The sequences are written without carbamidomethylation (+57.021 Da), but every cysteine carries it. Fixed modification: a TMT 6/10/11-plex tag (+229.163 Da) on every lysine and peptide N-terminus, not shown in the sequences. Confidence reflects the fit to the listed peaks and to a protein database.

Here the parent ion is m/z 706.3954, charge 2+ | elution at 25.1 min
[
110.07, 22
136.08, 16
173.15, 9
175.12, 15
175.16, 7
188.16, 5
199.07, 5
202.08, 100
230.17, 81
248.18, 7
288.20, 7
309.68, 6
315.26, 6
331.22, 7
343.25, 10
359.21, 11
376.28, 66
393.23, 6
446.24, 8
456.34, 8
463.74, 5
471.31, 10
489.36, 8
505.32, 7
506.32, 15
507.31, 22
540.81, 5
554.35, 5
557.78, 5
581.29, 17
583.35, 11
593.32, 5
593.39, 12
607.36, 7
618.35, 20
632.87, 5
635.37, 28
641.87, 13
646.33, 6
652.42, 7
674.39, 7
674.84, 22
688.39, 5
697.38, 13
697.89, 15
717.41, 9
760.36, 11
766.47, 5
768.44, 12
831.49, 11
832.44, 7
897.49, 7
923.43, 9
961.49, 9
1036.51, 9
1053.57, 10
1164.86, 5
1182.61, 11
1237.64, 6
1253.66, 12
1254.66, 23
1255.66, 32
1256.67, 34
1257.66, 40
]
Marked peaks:
376.28 y1
489.36 y2
652.42 y3
766.47 y4
1053.57 y7
359.21 b1
446.24 b2
646.33 b4
760.36 b5
923.43 b6
1036.51 b7
331.22 a1
697.38 precursor-H2O++
697.89 precursor-NH3++
136.08 immonium Y
230.17 intact tag
Best match: ESAENYLK (secure, 98%)
Molecular formula: C57[13C]8H104N12[15N]2O20; Monoisotopic mass: 1410.7760 Da; Explained intensity: 30%; Backbone bonds with an ion: 6 of 7

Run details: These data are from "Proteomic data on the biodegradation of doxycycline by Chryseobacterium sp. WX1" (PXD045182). Origin (species): Chryseobacterium sp. P567. Sample details: strain: WX1; material: cells; time: 24 h; medium: doxycycline degradation medium. The peptides come from proteins digested with trypsin. Which instrument and fragmentation? Orbitrap Exploris 480 and HCD.